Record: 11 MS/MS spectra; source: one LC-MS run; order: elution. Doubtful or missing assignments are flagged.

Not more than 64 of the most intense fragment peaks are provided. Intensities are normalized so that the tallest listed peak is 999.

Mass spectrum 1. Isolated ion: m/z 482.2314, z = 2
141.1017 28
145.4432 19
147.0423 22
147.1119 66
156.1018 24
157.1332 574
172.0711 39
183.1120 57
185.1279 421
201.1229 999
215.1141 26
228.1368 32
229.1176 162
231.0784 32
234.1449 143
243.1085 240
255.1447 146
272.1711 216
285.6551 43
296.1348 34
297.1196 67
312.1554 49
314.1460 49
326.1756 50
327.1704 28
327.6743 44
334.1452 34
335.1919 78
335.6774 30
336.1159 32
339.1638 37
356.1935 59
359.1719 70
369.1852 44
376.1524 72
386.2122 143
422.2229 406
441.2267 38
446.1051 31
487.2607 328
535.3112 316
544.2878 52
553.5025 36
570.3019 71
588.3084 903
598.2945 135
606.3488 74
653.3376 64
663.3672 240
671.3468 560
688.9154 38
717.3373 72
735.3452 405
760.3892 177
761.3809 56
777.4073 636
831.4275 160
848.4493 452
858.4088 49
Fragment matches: 272.1711: y2+, 386.2122: y3+, 487.2607: y4+, 588.3084: y5+, 735.3452: y6+, 229.1176: b2+, 376.1524: b3+, 255.1447: y2-NH3+, 369.1852: y3-NH3+, 570.3019: y5-H2O+, 285.6551: y5-H2O++, 671.3468: y6-CH4SO+, 717.3373: y6-H2O+, 359.1719: y6-H2O++, 312.1554: b3-CH4SO+, 201.1229: a2+
Leading candidate: DLM[+15.9949]TTNPR - 99%
Modified residues: oxidation on M3 | Elemental formula: C38H66N12O15S | Precursor error: -0.9 ppm | Matched intensity: 45% | Residues the ladder does not order: D1-L2, P7-R8
Looks chimeric with: IANGAISTSK (2+), giving 147.1119: y1+, 185.1279: b2+, 234.1449: y2+, 335.1919: y3+, 356.1935: b4+, 422.2229: y4+, 535.3112: y5+, 663.3672: y7+, 777.4073: y8+, 848.4493: y9+

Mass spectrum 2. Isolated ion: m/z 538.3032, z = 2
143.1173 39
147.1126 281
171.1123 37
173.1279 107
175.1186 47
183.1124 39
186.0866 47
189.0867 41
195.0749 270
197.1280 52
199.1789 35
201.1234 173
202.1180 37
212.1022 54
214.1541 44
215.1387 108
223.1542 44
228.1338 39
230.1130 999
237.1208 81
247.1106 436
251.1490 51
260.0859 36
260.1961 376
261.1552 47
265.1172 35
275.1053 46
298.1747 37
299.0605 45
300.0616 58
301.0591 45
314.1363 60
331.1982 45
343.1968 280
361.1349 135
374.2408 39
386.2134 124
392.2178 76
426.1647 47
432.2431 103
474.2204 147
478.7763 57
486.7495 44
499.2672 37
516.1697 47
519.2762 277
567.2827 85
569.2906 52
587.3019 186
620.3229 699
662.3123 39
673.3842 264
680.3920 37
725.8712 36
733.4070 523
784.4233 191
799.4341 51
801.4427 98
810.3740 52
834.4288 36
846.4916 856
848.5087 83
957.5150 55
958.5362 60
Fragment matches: 147.1126: y1+, 260.1961: y2+, 432.2431: y4+, 519.2762: y5+, 620.3229: y6+, 733.4070: y7+, 846.4916: y8+, 230.1130: b2+, 343.1968: b3+, 957.5150: y9-NH3+, 478.7763: y9-H2O++, 212.1022: b2-H2O+, 202.1180: a2+, 189.0867: internal TS, 197.1280: internal LT-H2O, 215.1387: internal LT, 260.0859: internal SGD, 361.1349: internal TSGD
Leading candidate: TQLLTSGDLK - 99%
Modified residues: none | Elemental formula: C46H82N12O17 | Precursor error: -0.2 ppm | Matched intensity: 57% | Taxon: Bdellovibrio bacteriovorus | Residues the ladder does not order: T1-Q2, G7-D8

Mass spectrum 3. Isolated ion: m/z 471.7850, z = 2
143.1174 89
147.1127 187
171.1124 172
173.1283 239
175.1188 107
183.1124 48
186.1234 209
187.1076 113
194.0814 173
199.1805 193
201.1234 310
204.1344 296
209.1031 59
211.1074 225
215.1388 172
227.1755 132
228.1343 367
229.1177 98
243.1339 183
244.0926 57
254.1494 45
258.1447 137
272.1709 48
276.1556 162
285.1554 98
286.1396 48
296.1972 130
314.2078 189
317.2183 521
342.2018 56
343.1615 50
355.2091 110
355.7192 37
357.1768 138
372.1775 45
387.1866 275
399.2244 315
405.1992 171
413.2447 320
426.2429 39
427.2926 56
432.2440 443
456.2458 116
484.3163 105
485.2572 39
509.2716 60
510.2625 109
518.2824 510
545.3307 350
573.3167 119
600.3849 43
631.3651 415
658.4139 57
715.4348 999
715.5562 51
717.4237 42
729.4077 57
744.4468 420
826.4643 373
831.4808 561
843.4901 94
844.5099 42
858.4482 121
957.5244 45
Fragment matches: 147.1127: y1+, 204.1344: y2+, 317.2183: y3+, 432.2440: y4+, 545.3307: y5+, 658.4139: y6+, 715.4348: y7+, 843.4901: y8+, 228.1343: b2+, 285.1554: b3+, 186.1234: y2-H2O+, 187.1076: y2-NH3+, 826.4643: y8-NH3+, 413.2447: y8-H2O++, 211.1074: b2-NH3+, 286.1396: internal DLG, 342.2018: internal ILD, 399.2244: internal GILD
Leading candidate: VQGILDLGK - 99%
Modified residues: none | Elemental formula: C42H75N11O13 | Precursor error: +0.9 ppm | Matched intensity: 44% | Taxon: Bdellovibrio bacteriovorus | Residues the ladder does not order: none

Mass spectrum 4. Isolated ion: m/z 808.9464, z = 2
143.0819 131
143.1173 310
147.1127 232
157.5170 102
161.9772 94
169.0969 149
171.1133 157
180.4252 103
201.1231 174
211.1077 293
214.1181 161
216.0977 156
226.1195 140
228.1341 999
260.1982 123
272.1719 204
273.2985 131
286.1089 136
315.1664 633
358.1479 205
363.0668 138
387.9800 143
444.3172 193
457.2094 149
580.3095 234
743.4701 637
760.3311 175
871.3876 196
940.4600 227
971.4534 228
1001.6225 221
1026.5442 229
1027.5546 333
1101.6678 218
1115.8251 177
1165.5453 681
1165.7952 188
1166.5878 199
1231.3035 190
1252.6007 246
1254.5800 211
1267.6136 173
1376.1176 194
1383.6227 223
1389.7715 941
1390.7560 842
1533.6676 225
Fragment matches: 147.1127: y1+, 260.1982: y2+, 444.3172: y4+, 743.4701: y7+, 1101.6678: y11+, 1389.7715: y14+, 228.1341: b2+, 315.1664: b3+, 211.1077: b2-NH3+
Leading candidate: VQSSNTSAVLADAIIK - 90%
Modified residues: none | Elemental formula: C69H121N19O25 | Precursor error: +0.1 ppm | Matched intensity: 34% | Taxon: Bdellovibrio bacteriovorus | Residues the ladder does not order: V1-Q2, S4-N5, T6-V9, L10-D12, A13-I14

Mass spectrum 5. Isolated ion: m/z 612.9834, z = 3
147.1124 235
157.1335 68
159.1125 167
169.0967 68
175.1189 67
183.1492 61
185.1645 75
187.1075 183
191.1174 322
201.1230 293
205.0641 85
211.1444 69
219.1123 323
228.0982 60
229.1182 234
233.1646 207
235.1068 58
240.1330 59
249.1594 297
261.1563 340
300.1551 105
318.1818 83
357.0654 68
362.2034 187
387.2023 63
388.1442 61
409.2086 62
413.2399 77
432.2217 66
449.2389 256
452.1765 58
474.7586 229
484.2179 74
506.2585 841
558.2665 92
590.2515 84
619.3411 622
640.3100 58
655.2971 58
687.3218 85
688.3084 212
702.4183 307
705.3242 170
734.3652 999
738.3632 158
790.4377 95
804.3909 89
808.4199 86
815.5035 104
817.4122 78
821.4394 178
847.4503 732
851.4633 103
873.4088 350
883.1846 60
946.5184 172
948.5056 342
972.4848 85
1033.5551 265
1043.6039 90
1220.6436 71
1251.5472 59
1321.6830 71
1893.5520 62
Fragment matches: 147.1124: y1+, 261.1563: y2+, 362.2034: y3+, 449.2389: y4+, 506.2585: y5+, 619.3411: y6+, 734.3652: y7+, 847.4503: y8+, 946.5184: y9+, 1033.5551: y10+, 219.1123: b2+, 318.1818: b3+, 432.2217: b4+, 705.3242: b7+, 804.3909: b8+, 558.2665: b6-H2O+, 873.4088: b9-H2O+, 972.4848: b10-H2O+, 191.1174: a2+, 159.1125: internal VS-CO, 169.0967: internal VS-H2O, 187.1075: internal VS, 201.1230: internal EV-CO, 229.1182: internal EV, 388.1442: internal NGSE
Leading candidate: FAVNGSEVSVIDLGSTNK - 99%
Modified residues: none | Elemental formula: C79H129N21O29 | Precursor error: +1.0 ppm | Matched intensity: 63% | Residues the ladder does not order: F1-A2, G5-E7

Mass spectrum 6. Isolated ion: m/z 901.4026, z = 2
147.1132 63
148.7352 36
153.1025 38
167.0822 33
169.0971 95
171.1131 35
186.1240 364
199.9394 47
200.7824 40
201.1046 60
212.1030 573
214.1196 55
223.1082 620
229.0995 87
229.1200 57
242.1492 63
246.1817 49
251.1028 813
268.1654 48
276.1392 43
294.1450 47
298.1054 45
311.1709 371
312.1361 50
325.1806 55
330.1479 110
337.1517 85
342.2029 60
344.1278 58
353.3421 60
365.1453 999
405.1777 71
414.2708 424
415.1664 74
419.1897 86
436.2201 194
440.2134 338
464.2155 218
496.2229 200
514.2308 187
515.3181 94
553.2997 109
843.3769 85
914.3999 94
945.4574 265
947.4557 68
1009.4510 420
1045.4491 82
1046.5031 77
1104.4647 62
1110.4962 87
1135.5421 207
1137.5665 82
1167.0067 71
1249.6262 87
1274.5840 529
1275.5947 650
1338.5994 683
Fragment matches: 147.1132: y1+, 294.1450: y2+, 496.2229: y4+, 1009.4510: y9+, 1110.4962: y10+, 1338.5994: y12+, 251.1028: b2+, 365.1453: b3+, 464.2155: b4+, 276.1392: y2-H2O+, 945.4574: y9-CH4SO+, 1046.5031: y10-CH4SO+, 223.1082: a2+, 337.1517: a3+, 436.2201: a4+, 242.1492: internal AVA, 311.1709: internal NVP, 312.1361: internal PMT-H2O, 330.1479: internal PMT, 344.1278: internal PMD, 415.1664: internal PMDA, 514.2308: internal PMDAV
Leading candidate: SYNVPMTPMDAVAMM[+15.9949]K - 80%; SYNVPMTPMDAVAM[+15.9949]MK - 15%
Taxon: Bdellovibrio bacteriovorus

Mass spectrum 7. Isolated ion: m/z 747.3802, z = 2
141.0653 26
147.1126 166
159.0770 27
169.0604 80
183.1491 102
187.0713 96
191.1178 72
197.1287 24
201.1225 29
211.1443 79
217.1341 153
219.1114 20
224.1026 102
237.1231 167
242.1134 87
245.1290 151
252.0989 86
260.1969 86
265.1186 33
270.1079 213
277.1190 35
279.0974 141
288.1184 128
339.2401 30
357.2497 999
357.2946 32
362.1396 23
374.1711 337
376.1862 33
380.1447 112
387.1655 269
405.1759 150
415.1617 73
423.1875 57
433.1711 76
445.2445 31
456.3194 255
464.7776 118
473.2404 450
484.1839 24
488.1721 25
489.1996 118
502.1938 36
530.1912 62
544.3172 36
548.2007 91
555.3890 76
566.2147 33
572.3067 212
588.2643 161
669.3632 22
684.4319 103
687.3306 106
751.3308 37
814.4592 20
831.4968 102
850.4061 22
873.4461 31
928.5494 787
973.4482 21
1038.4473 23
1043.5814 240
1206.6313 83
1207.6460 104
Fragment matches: 147.1126: y1+, 260.1969: y2+, 357.2497: y3+, 456.3194: y4+, 555.3890: y5+, 684.4319: y6+, 831.4968: y7+, 928.5494: y8+, 464.7776: y8++, 1043.5814: y9+, 1206.6313: y10+, 187.0713: b2+, 288.1184: b3+, 566.2147: b5+, 1038.4473: b9+, 339.2401: y3-H2O+, 814.4592: y7-NH3+, 169.0604: b2-H2O+, 270.1079: b3-H2O+, 433.1711: b4-H2O+, 548.2007: b5-H2O+, 159.0770: a2+, 183.1491: internal PL-CO, 197.1287: internal VP, 211.1443: internal PL, 217.1341: internal PF-CO, 237.1231: internal TY-CO, 245.1290: internal PF, 265.1186: internal TY, 277.1190: internal FE, 279.0974: internal YD, 374.1711: internal PFE, 376.1862: internal FEV, 380.1447: internal TYD, 473.2404: internal PFEV, 489.1996: internal DPFE, 572.3067: internal PFEVV, 669.3632: internal PFEVVP
Leading candidate: EGTYDPFEVVPLK - 99%
Modified residues: none | Elemental formula: C70H104N14O22 | Precursor error: +0.6 ppm | Matched intensity: 78% | Taxon: Bdellovibrio bacteriovorus | Residues the ladder does not order: E1-G2

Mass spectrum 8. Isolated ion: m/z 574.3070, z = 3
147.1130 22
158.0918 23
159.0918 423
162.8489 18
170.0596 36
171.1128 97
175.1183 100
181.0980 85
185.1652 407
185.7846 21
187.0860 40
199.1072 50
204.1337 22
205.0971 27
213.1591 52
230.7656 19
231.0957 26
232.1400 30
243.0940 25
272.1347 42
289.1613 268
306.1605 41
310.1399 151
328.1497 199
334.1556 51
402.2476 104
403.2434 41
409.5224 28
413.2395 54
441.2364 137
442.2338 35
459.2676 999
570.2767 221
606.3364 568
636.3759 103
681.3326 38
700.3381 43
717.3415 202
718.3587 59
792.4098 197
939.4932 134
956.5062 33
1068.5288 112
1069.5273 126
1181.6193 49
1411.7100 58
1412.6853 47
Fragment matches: 175.1183: y1+, 232.1400: y2+, 289.1613: y3+, 402.2476: y4+, 459.2676: y5+, 606.3364: y6+, 792.4098: y7+, 939.4932: y8+, 1068.5288: y9+, 1181.6193: y10+, 1411.7100: y12+, 213.1591: b2+, 158.0918: y1-NH3+, 272.1347: y3-NH3+, 442.2338: y5-NH3+, 185.1652: a2+, 171.1128: internal GL, 181.0980: internal PT-H2O, 199.1072: internal PT, 205.0971: internal FG, 231.0957: internal TE, 306.1605: internal FW-CO, 310.1399: internal PTE-H2O, 328.1497: internal PTE, 334.1556: internal FW, 441.2364: internal IPTE, 570.2767: internal PTEIE, 717.3415: internal PTEIEF, 159.0918: Imm-W, 1069.5273: y9+ iso1
Leading candidate: VIPTEIEFWFGLGGR - 99%
Modified residues: none | Elemental formula: C83H121N19O21 | Precursor error: +0.4 ppm | Matched intensity: 89% | Taxon: Bdellovibrio bacteriovorus | Residues the ladder does not order: V1-I2, T4-E5

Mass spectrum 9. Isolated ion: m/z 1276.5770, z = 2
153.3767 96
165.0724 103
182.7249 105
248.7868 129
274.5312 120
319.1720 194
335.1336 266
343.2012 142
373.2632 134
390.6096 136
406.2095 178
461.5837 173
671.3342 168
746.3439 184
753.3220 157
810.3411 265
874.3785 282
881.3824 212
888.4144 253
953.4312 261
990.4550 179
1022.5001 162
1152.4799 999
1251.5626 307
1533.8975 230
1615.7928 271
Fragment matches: 319.1720: y3+, 406.2095: y4+, 753.3220: y7+, 810.3411: y8+, 881.3824: y9+, 1152.4799: y12+, 1251.5626: y13+, 874.3785: b8+, 746.3439: y8-CH4SO+, 888.4144: y10-CH4SO+
Leading candidate: SDDTLDNLADQLVAEAAGM[+15.9949]AESSGR - 90%
Modified residues: oxidation on M19 | Elemental formula: C101H166N30O45S | Precursor error: +2.0 ppm | Matched intensity: 53% | Taxon: Bdellovibrio bacteriovorus | Residues the ladder does not order: S1-L8, A9-L12, A14-A16, M19-E21, S23-R25

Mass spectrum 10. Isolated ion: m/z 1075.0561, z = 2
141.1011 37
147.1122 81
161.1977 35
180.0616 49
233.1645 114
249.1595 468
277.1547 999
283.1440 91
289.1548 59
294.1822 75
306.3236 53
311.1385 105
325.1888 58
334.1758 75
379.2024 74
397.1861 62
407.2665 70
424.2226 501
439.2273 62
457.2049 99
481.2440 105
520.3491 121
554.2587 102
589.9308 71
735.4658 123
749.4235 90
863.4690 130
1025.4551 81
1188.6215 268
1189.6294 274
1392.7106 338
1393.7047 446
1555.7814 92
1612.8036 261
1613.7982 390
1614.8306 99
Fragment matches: 147.1122: y1+, 294.1822: y2+, 407.2665: y3+, 520.3491: y4+, 749.4235: y6+, 863.4690: y7+, 1188.6215: y10+, 1392.7106: y12+, 1555.7814: y13+, 1612.8036: y14+, 277.1547: b2+, 424.2226: b3+, 249.1595: a2+, 283.1440: internal YF-CO, 311.1385: internal YF, 325.1888: internal PIN, 334.1758: internal LGY, 439.2273: internal PINN, 457.2049: internal INND, 481.2440: internal YFLG, 554.2587: internal PINND, 1189.6294: y10+ iso1, 1393.7047: y12+ iso1, 1613.7982: y14+ iso1
Leading candidate: IYFLGYGFDPINNDLIFK - 99%
Modified residues: none | Elemental formula: C106H149N21O27 | Precursor error: +2.1 ppm | Matched intensity: 86% | Taxon: Bdellovibrio bacteriovorus | Residues the ladder does not order: I1-Y2, G7-F8, D9-I11, N13-D14

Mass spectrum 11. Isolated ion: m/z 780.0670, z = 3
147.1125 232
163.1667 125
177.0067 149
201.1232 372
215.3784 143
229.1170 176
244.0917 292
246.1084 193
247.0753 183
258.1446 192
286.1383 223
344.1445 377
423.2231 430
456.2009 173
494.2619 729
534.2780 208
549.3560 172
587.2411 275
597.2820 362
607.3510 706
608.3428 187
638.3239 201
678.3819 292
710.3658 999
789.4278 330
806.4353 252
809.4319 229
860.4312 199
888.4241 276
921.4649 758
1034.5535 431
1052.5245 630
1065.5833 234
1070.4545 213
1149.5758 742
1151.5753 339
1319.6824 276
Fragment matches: 147.1125: y1+, 423.2231: y3+, 494.2619: y4+, 678.3819: y6+, 806.4353: y7+, 921.4649: y8+, 1034.5535: y9+, 1149.5758: y10+, 1319.6824: y12+, 246.1084: b3+, 258.1446: y2-H2O+, 201.1232: internal IS, 244.0917: internal DQ, 247.0753: internal DM, 286.1383: internal GLD
Leading candidate: SGTIDMISTLGLDLDQALAFEK - 99%
Modified residues: none | Elemental formula: C102H168N24O36S | Precursor error: +0.8 ppm | Matched intensity: 45% | Taxon: Bdellovibrio bacteriovorus | Residues the ladder does not order: S1-T3, I4-L10, G11-L12, A17-L18, F20-E21
Looks chimeric with: LDDIGVEGMQMVDQVIQMYR (3+), giving 229.1170: b2+, 344.1445: b3+, 597.2820: y4+, 710.3658: y5+, 809.4319: y6+, 1052.5245: y8+

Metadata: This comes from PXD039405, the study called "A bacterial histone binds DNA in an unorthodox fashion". Conditions of this sample: organism: Bdellovibrio bacteriovorus; material: cells; extract: whole cell extract; method: Q Exactive, HCD, 120 min gradient. Proteins were digested with trypsin. The experiment used HCD for fragmentation.